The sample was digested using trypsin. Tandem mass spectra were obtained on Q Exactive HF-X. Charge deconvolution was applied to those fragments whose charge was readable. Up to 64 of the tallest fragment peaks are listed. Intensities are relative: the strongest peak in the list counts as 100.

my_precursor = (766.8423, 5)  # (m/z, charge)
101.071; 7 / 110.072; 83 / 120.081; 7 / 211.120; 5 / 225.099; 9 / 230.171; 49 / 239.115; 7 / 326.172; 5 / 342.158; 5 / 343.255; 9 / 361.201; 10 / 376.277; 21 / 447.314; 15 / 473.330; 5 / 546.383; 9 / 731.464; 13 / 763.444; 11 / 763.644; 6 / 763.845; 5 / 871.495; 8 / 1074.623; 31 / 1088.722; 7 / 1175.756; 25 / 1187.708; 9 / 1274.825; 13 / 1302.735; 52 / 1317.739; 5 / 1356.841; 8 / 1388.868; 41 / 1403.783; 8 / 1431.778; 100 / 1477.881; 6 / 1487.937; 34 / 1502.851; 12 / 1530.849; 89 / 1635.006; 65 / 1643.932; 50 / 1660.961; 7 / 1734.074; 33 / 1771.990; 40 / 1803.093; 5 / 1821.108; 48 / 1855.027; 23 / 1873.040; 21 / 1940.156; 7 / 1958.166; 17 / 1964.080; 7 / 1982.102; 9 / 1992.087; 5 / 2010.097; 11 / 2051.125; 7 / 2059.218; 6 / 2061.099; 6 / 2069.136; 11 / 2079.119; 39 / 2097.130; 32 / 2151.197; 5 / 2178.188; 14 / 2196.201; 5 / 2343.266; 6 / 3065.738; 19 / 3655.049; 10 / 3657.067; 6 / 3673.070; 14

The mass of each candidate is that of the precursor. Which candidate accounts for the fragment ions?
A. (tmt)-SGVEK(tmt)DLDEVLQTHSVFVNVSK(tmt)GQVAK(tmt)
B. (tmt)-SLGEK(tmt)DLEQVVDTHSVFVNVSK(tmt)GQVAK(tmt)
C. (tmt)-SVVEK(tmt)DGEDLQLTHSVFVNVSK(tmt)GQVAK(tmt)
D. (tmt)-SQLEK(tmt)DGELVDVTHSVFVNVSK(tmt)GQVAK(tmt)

Chosen: A ((tmt)-SGVEK(tmt)DLDEVLQTHSVFVNVSK(tmt)GQVAK(tmt)). Matches (b and y ions) = 26 for A, 20 for B, 22 for C and 20 for D.

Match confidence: very strong
Peak identities:
mz,ion
376.277,y1
447.314,y2
546.383,y3
731.464,y5
1088.722,y6
1175.756,y7
1274.825,y8
1388.868,y9
1487.937,y10
1635.006,y11
1734.074,y12
1821.108,y13
1958.166,y14
2059.218,y15
1074.623,b6
1187.708,b7
1302.735,b8
1431.778,b9
1530.849,b10
1643.932,b11
1771.990,b12
1873.040,b13
2010.097,b14
2097.130,b15
2196.201,b16
2343.266,b17
1803.093,y13-H2O
1940.156,y14-H2O
1855.027,b13-H2O
1992.087,b14-H2O
2079.119,b15-H2O
2178.188,b16-H2O
1403.783,a9
1502.851,a10
1982.102,a14
2069.136,a15
763.444,p-NH3^5
211.120,int TH-CO
225.099,int HS
239.115,int TH
101.071,immonium Q
110.072,immonium H
120.081,immonium F
230.171,tag ion
763.644,p-NH3^5 isotope
763.845,p-NH3^5 2nd isotope